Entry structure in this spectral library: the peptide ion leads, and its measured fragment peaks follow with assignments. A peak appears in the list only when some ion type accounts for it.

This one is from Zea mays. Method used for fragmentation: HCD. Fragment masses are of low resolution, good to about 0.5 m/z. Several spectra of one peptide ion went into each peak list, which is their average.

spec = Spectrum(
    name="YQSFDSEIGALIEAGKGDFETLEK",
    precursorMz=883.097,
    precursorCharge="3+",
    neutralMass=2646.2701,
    mz_array=[136.0, 147.2, 181.1, 275.1, 292.2, 379.2, 490.4, 662.5, 766.5, 811.2, 839.5, 896.2, 920.5, 938.5, 939.6, 1004.3, 1061.8, 1123.6, 1124.6, 1135.3, 1178.9, 1194.7, 1195.7, 1305.7, 1323.7, 1436.8, 1437.9, 1550.0, 1678.0, 1679.0],
    intensity_array=[100, 13, 46, 18, 33, 8, 10, 7, 11, 6, 12, 17, 7, 14, 7, 16, 14, 17, 9, 12, 43, 18, 10, 7, 19, 16, 11, 8, 12, 9],
    assignment=["imm(Y)", "y1", "b3-H2O²⁺", "b2-NH3", "b2", "b3", "y4", "y12²⁺", "y6", "y15²⁺", "y16²⁺", "y17²⁺", "y8-H2O", "y8", "y8 iso1", "y19²⁺", "y20²⁺", "y10", "y10 iso1", "y21²⁺", "y22²⁺", "y11", "y11 iso1", "y12-H2O", "y12", "y13", "y13 iso1", "y14", "y16", "y16 iso1"]
)
Confidence in the match: 99%

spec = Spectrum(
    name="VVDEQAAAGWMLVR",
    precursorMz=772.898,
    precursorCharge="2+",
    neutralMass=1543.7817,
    mz_array=[159.1, 171.2, 175.1, 199.2, 274.3, 314.2, 387.3, 443.4, 518.4, 543.3, 614.4, 704.5, 761.6, 762.6, 832.6, 833.6, 903.6, 904.6, 974.6, 975.6, 1085.6, 1102.7, 1103.7, 1231.7, 1232.8, 1346.7, 1347.7],
    intensity_array=[21, 53, 27, 26, 12, 21, 13, 10, 19, 14, 12, 17, 77, 26, 79, 23, 99, 35, 100, 36, 13, 42, 17, 20, 8, 48, 23],
    assignment=["imm(W)", "a2", "y1", "b2", "y2", "b3", "y3", "b4", "y4", "a5", "a6", "y5", "y6", "y6 iso1", "y7", "y7 iso1", "y8", "y8 iso1", "y9", "y9 iso1", "y10-NH3", "y10", "y10 iso1", "y11", "y11 iso1", "y12", "y12 iso1"]
)
Confidence in the match: 99%